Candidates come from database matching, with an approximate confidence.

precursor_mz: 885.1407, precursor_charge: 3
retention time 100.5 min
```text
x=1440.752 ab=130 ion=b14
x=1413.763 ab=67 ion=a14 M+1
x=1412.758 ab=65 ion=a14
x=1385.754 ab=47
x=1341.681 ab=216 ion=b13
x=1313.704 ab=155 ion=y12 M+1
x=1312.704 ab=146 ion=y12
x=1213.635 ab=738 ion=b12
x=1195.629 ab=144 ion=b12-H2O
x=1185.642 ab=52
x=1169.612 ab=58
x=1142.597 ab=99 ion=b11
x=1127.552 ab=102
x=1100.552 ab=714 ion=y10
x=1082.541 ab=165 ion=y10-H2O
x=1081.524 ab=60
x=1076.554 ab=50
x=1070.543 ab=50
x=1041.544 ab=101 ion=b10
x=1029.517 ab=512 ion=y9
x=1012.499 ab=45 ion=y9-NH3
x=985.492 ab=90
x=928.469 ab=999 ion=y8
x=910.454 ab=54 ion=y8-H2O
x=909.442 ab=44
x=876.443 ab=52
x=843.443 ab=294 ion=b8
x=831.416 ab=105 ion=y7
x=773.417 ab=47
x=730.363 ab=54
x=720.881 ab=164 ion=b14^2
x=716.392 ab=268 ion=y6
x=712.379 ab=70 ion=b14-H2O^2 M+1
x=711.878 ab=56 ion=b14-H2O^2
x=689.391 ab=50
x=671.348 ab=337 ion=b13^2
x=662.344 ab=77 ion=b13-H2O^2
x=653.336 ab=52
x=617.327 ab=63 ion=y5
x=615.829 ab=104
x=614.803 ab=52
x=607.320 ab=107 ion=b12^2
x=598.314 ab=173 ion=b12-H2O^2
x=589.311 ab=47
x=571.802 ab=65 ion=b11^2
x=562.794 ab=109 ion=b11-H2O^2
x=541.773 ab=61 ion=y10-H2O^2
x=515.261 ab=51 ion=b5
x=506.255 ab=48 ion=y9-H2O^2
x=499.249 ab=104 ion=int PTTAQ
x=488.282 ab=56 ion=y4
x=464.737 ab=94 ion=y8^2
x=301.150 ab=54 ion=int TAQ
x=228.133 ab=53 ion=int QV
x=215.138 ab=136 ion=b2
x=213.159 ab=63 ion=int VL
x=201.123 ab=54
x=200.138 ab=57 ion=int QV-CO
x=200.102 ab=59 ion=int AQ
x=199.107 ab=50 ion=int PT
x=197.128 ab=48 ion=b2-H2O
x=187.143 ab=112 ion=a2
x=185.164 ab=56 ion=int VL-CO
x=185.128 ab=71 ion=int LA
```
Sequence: LTGWGRTAPTTAQVLATPDVEEIAR, probability 90%
Modified residues: none
Calculated monoisotopic mass: 2652.3871 Da
Precursor mass error: +4.9 ppm
Intensity explained: 87%
Cleavages seen: 15 of 24
Observed mass: 2652.400 Da
Residues the ladder does not order: L1-T2, G3-G5, R6-A8, P9-T10, E22-R25

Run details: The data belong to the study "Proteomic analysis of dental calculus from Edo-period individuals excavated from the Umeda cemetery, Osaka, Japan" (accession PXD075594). Palaeoproteomic analysis of dental calculus from premodern commoners buried in an urban cemetery, used to identify dietary proteins and assess the accessibility of food items. Calculus from each individual was extracted separately, and EDTA and pellet fractions were analysed by LC-MS/MS alongside bone collagen stable isotope analysis. The sample: organism: Homo sapiens; material: dental calculus (archaeological). Peptides were produced with trypsin as the protease. Fragmentation: HCD; instrument: Q Exactive Plus.